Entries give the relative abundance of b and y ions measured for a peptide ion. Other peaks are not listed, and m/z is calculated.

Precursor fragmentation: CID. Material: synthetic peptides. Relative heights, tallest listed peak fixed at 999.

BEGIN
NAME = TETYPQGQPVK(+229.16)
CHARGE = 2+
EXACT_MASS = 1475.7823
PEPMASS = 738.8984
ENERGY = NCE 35
ProductMz | INTENSITY | label
231.098 | 20 | b2+
332.145 | 40 | b3+
376.276 | 160 | y1+
475.344 | 20 | y2+
491.798 | 589 | y7++
495.209 | 40 | b4+
572.397 | 999 | y3+
573.329 | 579 | y8++
623.853 | 160 | y9++
688.375 | 20 | y10++
700.456 | 60 | y4+
720.320 | 50 | b6+
757.477 | 190 | y5+
777.341 | 20 | b7+
885.536 | 30 | y6+
905.400 | 220 | b8+
982.588 | 619 | y7+
1101.521 | 50 | b10+
END

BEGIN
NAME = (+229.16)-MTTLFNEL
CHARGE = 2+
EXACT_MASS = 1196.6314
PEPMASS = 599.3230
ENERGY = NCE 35
ProductMz | INTENSITY | label
261.145 | 174 | y2+
375.187 | 217 | y3+
462.258 | 87 | b2+
522.256 | 261 | y4+
563.306 | 174 | b3+
635.340 | 87 | y5+
676.390 | 956 | b4+
823.459 | 999 | b5+
937.501 | 348 | b6+
1066.544 | 130 | b7+
END

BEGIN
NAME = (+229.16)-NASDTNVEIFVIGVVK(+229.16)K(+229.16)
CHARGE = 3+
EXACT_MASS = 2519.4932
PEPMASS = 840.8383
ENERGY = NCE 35
ProductMz | INTENSITY | label
344.213 | 89 | b1+
367.270 | 22 | y2++
376.276 | 644 | y1+
415.250 | 89 | b2+
416.805 | 89 | y3++
466.339 | 400 | y4++
494.850 | 200 | y5++
502.282 | 67 | b3+
551.392 | 222 | y6++
600.926 | 155 | y7++
617.309 | 377 | b4+
674.460 | 178 | y8++
718.357 | 155 | b5+
731.002 | 200 | y9++
733.534 | 377 | y2+
795.523 | 200 | y10++
832.602 | 444 | y3+
902.079 | 44 | y12++
931.670 | 422 | y4+
952.603 | 200 | y13++
988.692 | 999 | y5+
1010.116 | 44 | y14++
1053.632 | 111 | y15++
1060.511 | 577 | b8+
1073.120 | 244 | b16++
1089.151 | 155 | y16++
1101.776 | 466 | y6+
1173.595 | 444 | b9+
1200.844 | 155 | y7+
1320.663 | 89 | b10+
1347.913 | 133 | y8+
1419.732 | 89 | b11+
1460.997 | 44 | y9+
1532.816 | 67 | b12+
1589.837 | 44 | b13+
END

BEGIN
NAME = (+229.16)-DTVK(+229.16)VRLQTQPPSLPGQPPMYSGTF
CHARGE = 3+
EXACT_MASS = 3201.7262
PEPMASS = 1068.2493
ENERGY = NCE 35
ProductMz | INTENSITY | label
750.469 | 10 | b9++
802.344 | 10 | y7+
814.498 | 220 | b10++
863.025 | 10 | b11++
899.397 | 360 | y8+
955.067 | 90 | b13++
1001.640 | 10 | b5+
1011.609 | 450 | b14++
1088.646 | 40 | b16++
1152.676 | 999 | b17++
1181.530 | 130 | y11+
1201.202 | 20 | b18++
1315.249 | 50 | b20++
1396.780 | 30 | b21++
1575.751 | 50 | y15+
1627.990 | 20 | b10+
END

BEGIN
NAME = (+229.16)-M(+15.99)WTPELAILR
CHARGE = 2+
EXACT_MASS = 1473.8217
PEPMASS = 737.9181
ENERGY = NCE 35
ProductMz | INTENSITY | label
585.408 | 999 | y5+
811.504 | 999 | y7+
890.428 | 500 | b5+
1098.631 | 999 | y9+
END

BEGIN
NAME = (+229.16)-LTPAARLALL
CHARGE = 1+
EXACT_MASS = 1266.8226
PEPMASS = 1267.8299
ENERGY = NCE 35
ProductMz | INTENSITY | label
444.302 | 301 | b2+
541.355 | 11 | b3+
585.408 | 64 | y5+
612.392 | 204 | b4+
656.445 | 86 | y6+
683.429 | 236 | b5+
727.482 | 21 | y7+
824.535 | 451 | y8+
839.530 | 516 | b6+
925.583 | 161 | y9+
952.614 | 129 | b7+
1023.651 | 269 | b8+
1136.735 | 999 | b9+
END

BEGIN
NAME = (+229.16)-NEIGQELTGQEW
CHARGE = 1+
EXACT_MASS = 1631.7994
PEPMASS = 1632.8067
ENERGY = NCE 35
ProductMz | INTENSITY | label
473.256 | 80 | b2+
586.340 | 170 | b3+
643.361 | 80 | b4+
733.352 | 10 | y6+
771.420 | 270 | b5+
900.462 | 549 | b6+
1013.547 | 480 | b7+
1047.474 | 20 | y9+
1114.594 | 410 | b8+
1160.558 | 20 | y10+
1171.616 | 180 | b9+
1289.601 | 10 | y11+
1299.674 | 609 | b10+
1428.717 | 999 | b11+
END